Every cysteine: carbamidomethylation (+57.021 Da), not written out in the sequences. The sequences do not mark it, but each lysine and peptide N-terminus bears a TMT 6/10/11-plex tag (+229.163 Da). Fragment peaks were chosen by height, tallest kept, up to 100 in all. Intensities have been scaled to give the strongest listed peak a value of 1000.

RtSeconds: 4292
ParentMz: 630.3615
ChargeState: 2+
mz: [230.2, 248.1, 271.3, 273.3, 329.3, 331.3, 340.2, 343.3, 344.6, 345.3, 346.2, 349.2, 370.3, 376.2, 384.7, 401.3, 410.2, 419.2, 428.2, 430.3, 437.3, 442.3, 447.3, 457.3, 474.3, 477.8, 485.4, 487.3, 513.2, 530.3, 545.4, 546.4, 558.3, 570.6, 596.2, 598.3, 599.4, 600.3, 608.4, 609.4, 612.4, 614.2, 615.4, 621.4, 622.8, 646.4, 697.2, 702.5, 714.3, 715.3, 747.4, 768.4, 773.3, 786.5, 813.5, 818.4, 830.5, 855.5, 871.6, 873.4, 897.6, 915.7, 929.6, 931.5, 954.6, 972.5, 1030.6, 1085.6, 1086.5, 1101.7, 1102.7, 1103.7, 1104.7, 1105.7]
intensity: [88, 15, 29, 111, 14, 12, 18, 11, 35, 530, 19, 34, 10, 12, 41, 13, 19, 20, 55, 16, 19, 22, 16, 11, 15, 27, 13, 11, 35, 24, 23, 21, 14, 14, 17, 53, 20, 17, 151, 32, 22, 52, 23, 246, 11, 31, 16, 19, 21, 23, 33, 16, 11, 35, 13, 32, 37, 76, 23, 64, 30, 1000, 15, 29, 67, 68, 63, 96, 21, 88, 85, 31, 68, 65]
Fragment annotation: 545.4 [y5], 273.3 [y5++], 646.4 [y6 +T], 747.4 [y7 +T], 818.4 [y8 +A], 915.7 [y9 +P], 345.3 [b1 +D], 442.3 [b2 +P], 513.2 [b3 +A], 614.2 [b4 +T], 715.3 [b5 +T], 786.5 [b6 +A], 873.4 [b7 +S], 972.5 [b8 +V], 1085.6 [b9 +L], 271.3 [y2-NH3], 897.6 [y9-H2O], 855.5 [b7-H2O], 954.6 [b8-H2O], 621.4 [parent-H2O++], 1086.5 [b9 M+1]
Suggested sequence: DPATTASVLR
Match confidence: 99%
Close rivals: none
Mods: only the fixed ones
Chemical formula: C51[13C]4H95N14[15N]O18
Explained intensity: 63%
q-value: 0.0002
Protein's organism: Paratrimastix pyriformis
Observed mass: 1258.708 Da

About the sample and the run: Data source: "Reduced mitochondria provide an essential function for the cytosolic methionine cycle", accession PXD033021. The analysed material came from Paratrimastix pyriformis. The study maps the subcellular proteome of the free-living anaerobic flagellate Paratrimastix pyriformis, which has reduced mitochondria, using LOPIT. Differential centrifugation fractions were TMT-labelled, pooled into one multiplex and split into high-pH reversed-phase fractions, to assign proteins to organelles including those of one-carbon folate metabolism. Sample conditions: material: cells; tmt channels: differential centrifugation subcellular fractions (LOPIT). Cleavage enzyme: trypsin. Precursors were fragmented using CID; instrument: Orbitrap Fusion. Fragment tolerance: 0.5 m/z.